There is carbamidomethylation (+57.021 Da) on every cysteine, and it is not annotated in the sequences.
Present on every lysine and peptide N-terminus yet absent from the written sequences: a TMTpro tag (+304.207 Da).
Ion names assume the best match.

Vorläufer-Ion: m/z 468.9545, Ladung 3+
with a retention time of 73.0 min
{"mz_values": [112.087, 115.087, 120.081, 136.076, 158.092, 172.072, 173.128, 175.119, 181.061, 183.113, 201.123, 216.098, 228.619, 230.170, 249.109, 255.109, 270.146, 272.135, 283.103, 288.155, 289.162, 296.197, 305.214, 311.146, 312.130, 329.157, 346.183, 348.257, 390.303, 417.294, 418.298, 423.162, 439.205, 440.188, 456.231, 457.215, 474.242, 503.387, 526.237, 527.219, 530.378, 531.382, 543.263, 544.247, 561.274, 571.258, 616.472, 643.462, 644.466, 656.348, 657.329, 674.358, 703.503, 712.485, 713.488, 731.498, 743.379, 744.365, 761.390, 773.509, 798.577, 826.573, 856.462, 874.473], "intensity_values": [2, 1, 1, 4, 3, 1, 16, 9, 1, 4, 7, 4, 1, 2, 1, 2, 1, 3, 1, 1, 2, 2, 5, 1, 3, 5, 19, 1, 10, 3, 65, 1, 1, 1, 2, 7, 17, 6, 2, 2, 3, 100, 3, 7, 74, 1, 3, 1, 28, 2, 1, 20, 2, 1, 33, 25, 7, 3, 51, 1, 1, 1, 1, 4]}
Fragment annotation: 112.087: imm. R-NH3, 158.092: y1-NH3, 172.072: int GN, 173.128: int IS-CO, 175.119: y1, 183.113: int IS-H2O, 201.123: int IS, 216.098: int SQ, 270.146: int SLS-H2O, 272.135: y2-NH3, 288.155: int SLS, 289.162: y2, 305.214: tag ion, 329.157: y3-NH3, 346.183: y3, 390.303: a1, 418.298: b1, 456.231: y4-H2O, 457.215: y4-NH3, 474.242: y4, 503.387: a2, 531.382: b2, 543.263: y5-H2O, 544.247: y5-NH3, 561.274: y5, 616.472: a3, 644.466: b3, 656.348: y6-H2O, 657.329: y6-NH3, 674.358: y6, 703.503: a4, 713.488: b4-H2O, 731.498: b4, 743.379: y7-H2O, 744.365: y7-NH3, 761.390: y7, 826.573: b5-H2O, 856.462: y8-H2O, 874.473: y8
Ranking:
- LLISLSQGNR, 0.99
Modifications: only the fixed ones
Formula: C55[13C]7H110N16[15N]2O18
Precursor error: -0.3 ppm
Matched intensity: 93%
Cleavages seen: 9 of 9
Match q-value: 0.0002
Observed mass: 1403.842 Da
Residues the ladder does not order: none

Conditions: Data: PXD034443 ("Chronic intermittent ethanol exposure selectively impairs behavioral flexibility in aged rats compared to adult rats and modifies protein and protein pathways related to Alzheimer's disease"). Sample from Rattus norvegicus. The sample: material: hippocampus; time: aged (70 weeks old at start); tmt mix: ethanol gavage and water gavage rats; fraction: 1. The proteins were cleaved with trypsin. Note that the instrument was Q Exactive HF.